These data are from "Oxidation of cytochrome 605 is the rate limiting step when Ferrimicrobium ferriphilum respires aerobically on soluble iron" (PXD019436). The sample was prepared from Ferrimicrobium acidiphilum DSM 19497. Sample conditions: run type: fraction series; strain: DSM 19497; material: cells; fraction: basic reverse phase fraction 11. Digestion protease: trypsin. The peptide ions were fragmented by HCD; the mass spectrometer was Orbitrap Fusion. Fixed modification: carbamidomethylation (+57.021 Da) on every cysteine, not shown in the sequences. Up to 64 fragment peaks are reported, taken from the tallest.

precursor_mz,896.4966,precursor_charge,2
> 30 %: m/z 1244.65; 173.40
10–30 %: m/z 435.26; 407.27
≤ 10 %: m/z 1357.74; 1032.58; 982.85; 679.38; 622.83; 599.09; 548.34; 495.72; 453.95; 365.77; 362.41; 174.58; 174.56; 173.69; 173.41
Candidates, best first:
- [Gln->pyro-Glu]-QPIILPDGVTVTIEGTR, possible, 60%
Observed mass: 1790.979 Da
Identified fragments:
ion	m/z
a4	407.27
b4	435.26
b5	548.34
y12(2+)	622.83
y13(2+)	679.38
y10	1032.58
y12	1244.65
y13	1357.74